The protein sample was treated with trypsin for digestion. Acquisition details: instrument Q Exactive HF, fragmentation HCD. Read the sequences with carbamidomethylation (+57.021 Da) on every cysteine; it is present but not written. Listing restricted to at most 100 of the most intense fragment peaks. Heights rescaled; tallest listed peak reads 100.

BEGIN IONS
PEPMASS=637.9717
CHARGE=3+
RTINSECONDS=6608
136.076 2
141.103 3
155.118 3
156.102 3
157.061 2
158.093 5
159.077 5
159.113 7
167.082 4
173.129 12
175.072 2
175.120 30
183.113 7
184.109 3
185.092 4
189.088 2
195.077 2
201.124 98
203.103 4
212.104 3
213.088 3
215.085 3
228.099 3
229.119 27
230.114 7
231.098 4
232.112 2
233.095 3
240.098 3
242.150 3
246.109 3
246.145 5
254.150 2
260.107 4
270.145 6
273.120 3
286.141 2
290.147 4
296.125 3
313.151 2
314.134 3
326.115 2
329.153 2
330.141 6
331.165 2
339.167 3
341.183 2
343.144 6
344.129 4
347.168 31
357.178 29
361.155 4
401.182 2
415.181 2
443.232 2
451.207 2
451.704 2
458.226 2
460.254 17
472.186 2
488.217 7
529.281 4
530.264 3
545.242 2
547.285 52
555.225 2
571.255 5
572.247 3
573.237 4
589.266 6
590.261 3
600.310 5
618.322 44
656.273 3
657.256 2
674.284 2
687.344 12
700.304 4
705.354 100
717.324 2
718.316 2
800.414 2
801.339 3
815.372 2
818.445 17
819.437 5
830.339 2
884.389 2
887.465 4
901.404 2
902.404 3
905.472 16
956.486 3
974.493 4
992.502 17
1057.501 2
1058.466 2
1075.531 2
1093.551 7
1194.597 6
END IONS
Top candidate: DIQMTQ(deam)TTSSLSASLGDR
ID confidence: 80%
Competing matches: DIQMTQTTSSLSASLGDR via the M+1 peak (confidence 20%)
A deamidated peptide is hard to tell from a heavier isotope of the unmodified one.
Observed mass: 1910.893 Da
Assignments (best match):
705.354,y7+
201.124,a2+
547.285,y5+
618.322,y6+
347.168,y3+
175.120,y1+
357.178,b3+
229.119,b2+
460.254,y4+
992.502,y10+
818.445,y8+
905.472,y9+
687.344,y7-H2O+
1093.551,y11+
488.217,b4+
343.144,internal QMT-H2O
589.266,b5+
330.141,y3-NH3+
1194.597,y12+
159.077,internal SA
571.255,b5-H2O+
600.310,y6-H2O+
158.093,y1-NH3+
974.493,y10-H2O+
361.155,internal QMT
260.107,internal QM
231.098,internal TQ(deam)
185.092,internal TT-H2O
887.465,y9-H2O+
203.103,internal TT
290.147,y2+
700.304,b6-H2O+
228.099,internal SAS-H2O
339.167,b3-H2O+
215.085,internal MT-H2O
233.095,internal MT
801.339,b7-H2O+
213.088,internal TQ(deam)-H2O
242.150,internal IQ
273.120,y2-NH3+
246.109,internal SAS
232.112,internal QM-CO
189.088,internal TS
718.316,b6+
175.072,internal SS
1075.531,y11-H2O+
157.061,internal SS-H2O
286.141,internal LGD